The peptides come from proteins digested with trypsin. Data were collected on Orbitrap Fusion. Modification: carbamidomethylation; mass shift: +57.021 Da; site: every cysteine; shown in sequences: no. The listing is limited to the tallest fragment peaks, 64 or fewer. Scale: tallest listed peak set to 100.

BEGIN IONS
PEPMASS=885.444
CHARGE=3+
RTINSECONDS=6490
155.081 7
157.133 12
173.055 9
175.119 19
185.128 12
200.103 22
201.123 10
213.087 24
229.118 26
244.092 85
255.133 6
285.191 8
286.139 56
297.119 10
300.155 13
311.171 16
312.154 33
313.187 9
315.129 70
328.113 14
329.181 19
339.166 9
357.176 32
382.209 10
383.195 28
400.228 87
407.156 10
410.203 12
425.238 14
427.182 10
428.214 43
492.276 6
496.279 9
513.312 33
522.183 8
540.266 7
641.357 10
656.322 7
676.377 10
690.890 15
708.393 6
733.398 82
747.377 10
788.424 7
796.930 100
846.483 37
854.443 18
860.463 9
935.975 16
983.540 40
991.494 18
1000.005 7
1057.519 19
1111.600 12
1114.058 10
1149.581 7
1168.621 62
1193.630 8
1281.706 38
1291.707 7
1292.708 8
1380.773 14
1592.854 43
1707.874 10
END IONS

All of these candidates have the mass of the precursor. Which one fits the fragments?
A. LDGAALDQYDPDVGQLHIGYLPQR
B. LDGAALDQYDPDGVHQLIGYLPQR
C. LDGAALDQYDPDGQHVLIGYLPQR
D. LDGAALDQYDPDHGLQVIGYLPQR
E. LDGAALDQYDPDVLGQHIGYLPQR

It is E, LDGAALDQYDPDVLGQHIGYLPQR.

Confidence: 0.99
Annotated peaks:
157.133	internal AL-CO
173.055	internal DG
175.119	y1
185.128	internal AL
200.103	internal GAA
201.123	a2
213.087	internal DP
229.118	b2
244.092	internal DQ
286.139	b3
300.155	internal ALD
312.154	internal PDV
313.187	internal GAAL
315.129	internal DGAA
328.113	internal DPD
329.181	a4
339.166	b4-H2O
357.176	b4
400.228	y3
407.156	internal DQY
410.203	b5-H2O
425.238	internal PDVL
427.182	internal DPDV
428.214	b5
492.276	y8 2+
513.312	y4
522.183	internal DQYD
641.357	y11 2+
656.322	b7
676.377	y5
690.890	y12 2+
733.398	y6
788.424	y14-NH3 2+
796.930	y14 2+
846.483	y7
854.443	y15 2+
935.975	y16 2+
983.540	y8
991.494	y17-NH3 2+
1000.005	y17 2+
1057.519	y18 2+
1111.600	y9
1114.058	y19 2+
1149.581	y20 2+
1168.621	y10
1281.706	y11
1380.773	y12
1592.854	y14
1707.874	y15